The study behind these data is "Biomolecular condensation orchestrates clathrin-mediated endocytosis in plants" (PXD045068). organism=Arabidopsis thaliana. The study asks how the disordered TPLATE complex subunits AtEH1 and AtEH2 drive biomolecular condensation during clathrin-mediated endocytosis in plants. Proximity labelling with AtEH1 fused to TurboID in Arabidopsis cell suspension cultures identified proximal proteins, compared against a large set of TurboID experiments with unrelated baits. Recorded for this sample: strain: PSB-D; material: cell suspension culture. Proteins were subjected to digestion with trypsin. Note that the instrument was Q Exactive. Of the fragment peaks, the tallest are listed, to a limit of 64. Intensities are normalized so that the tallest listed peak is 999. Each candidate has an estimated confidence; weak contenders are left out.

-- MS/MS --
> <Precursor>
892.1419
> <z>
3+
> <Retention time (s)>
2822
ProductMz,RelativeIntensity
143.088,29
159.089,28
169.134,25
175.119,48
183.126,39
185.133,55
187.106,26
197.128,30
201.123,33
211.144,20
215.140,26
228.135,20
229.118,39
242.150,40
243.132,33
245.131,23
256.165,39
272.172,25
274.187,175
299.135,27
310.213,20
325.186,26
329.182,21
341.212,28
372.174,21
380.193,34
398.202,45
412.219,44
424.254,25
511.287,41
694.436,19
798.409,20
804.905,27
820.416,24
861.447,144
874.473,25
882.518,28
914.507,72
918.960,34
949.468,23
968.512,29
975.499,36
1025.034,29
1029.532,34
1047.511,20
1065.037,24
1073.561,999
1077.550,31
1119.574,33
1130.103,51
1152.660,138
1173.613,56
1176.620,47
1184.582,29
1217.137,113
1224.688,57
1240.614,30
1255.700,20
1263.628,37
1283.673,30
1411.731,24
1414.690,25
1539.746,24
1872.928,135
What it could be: {"AAVSSIPVLDLPLVDDRDVYFDVR": "99%"}
Elemental formula: C121H192N30O38
Theoretical neutral mass: 2673.4014 Da
Backbone bonds with an ion: 12 of 23
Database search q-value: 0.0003
Observed mass: 2673.404 Da
Peak identities: 169.13 is int. PV-CO, 175.12 is y1, 187.11 is int. VS, 197.13 is int. PV, 201.12 is int. SI, 211.14 is int. IP, 229.12 is int. LD, 242.15 is b3, 274.19 is y2, 310.21 is int. IPV, 329.18 is b4, 398.20 is b5-H2O, 511.29 is b6-H2O, 798.41 is y6, 804.91 is y13 2+, 861.45 is y14 2+, 918.96 is y15 2+, 975.50 is y16 2+, 1025.03 is y17 2+, 1065.04 is y18-NH3 2+, 1073.56 is y18 2+, 1130.10 is y19 2+, 1173.61 is y20 2+, 1217.14 is y21 2+